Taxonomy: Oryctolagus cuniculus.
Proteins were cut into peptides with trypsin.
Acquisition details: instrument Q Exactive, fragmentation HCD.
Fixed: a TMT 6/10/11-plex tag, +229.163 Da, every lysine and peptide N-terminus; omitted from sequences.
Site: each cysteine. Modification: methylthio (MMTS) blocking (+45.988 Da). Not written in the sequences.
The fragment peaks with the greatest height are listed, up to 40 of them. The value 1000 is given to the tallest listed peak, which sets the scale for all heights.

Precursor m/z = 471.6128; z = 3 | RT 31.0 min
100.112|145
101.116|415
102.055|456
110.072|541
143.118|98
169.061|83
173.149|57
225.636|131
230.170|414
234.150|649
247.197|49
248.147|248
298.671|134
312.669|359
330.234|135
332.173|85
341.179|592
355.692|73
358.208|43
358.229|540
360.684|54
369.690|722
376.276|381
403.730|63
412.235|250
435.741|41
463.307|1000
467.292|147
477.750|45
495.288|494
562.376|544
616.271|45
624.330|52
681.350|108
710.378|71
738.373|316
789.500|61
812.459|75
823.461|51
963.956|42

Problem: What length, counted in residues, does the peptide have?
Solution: Its length is 9 residues.

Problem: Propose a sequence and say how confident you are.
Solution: QHEGGIVSK 0.99

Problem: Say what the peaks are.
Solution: y1 376.276, y2 463.307, y3 562.376, y6 789.500, b1 358.229, b2 495.288, b2 2+ 248.147, b3 624.330, b3 2+ 312.669, b4 681.350, b4 2+ 341.179, b5 738.373, b5 2+ 369.690, b4-H2O 2+ 332.173, b5-H2O 2+ 360.684, a1 330.234, a2 467.292, a5 710.378, immonium E 102.055, immonium H 110.072, tag ion 230.170

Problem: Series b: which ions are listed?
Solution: b1, b2, b3, b4 and b5.

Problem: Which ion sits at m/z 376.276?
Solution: m/z 376.276 is y1: the last residue (K), charge 1+.

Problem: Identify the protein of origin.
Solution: Heat shock protein beta-8 (HSPB8, G1SLY5), residues 129 to 137.

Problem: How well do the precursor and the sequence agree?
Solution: Calculated m/z: 471.6136; error: -1.7 ppm.